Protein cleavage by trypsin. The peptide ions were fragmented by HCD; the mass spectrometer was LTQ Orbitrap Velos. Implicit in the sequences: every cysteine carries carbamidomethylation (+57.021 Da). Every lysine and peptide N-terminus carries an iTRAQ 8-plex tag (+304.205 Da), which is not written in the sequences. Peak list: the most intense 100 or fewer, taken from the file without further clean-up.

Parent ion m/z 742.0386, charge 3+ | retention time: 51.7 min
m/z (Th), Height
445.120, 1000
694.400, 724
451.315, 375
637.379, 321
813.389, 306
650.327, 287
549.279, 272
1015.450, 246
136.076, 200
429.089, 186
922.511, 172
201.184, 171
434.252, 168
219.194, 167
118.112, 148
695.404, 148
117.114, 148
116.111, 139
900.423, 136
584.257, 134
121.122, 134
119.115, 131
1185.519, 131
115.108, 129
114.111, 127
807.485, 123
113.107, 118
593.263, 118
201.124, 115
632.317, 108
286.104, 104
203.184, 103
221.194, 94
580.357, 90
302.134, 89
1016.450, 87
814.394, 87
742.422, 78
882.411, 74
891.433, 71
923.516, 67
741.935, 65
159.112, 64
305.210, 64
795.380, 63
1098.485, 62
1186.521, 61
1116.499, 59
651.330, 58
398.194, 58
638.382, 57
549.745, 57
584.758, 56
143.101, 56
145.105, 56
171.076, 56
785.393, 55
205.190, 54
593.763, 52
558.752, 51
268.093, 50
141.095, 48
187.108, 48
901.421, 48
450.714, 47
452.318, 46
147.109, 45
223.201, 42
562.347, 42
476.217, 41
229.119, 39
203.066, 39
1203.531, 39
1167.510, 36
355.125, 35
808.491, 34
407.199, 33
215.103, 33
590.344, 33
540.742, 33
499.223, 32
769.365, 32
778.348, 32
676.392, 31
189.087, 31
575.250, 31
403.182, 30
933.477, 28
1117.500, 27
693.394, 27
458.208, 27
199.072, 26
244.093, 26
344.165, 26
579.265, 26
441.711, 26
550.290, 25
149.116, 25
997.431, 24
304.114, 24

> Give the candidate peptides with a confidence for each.
EDTYSDTSVDLGGEK [0.99]

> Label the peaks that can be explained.
694.40 -> y4; 451.32 -> y1; 637.38 -> y3; 813.39 -> b4; 650.33 -> b3; 549.28 -> b2; 1015.45 -> b6; 136.08 -> Imm-Y; 922.51 -> y6; 434.25 -> b1; 118.11 -> reporter ion; 695.40 -> y4 M+1; 117.11 -> reporter ion; 116.11 -> reporter ion; 900.42 -> b5; 121.12 -> reporter ion; 119.12 -> reporter ion; 1185.52 -> b8-H2O; 115.11 -> reporter ion; 114.11 -> reporter ion; 807.49 -> y5; 113.11 -> reporter ion; 201.12 -> DL-CO internal; 632.32 -> b3-H2O; 286.10 -> SDT-H2O internal; 580.36 -> y2; 302.13 -> SVD internal; 1016.45 -> b6 M+1; 814.39 -> b4 M+1; 882.41 -> b5-H2O; 923.52 -> y6 M+1; 159.11 -> SV-CO internal; 305.21 -> cleaved tag; 795.38 -> b4-H2O; 1098.49 -> b7-H2O; 1186.52 -> b8-H2O M+1; 1116.50 -> b7; 651.33 -> b3 M+1; 638.38 -> y3 M+1; 171.08 -> TS-H2O internal; 785.39 -> a4; 187.11 -> SV internal; 901.42 -> b5 M+1; 452.32 -> y1 M+1; 562.35 -> y2-H2O; 229.12 -> DL internal; 203.07 -> SD internal; 1203.53 -> b8; 808.49 -> y5 M+1; 215.10 -> VD internal; 676.39 -> y4-H2O; 189.09 -> TS internal; 403.18 -> DTSV internal; 1117.50 -> b7 M+1; 244.09 -> GGE internal; 550.29 -> b2 M+1; 997.43 -> b6-H2O; 304.11 -> SDT internal

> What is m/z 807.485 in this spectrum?
At m/z 807.485: y5, corresponding to the last 5 residues (LGGEK), charge 1+.

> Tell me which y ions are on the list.
y1, y2, y3, y4, y5 and y6.

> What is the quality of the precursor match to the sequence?
Error in ppm: -2.9 (calculated m/z 742.0407).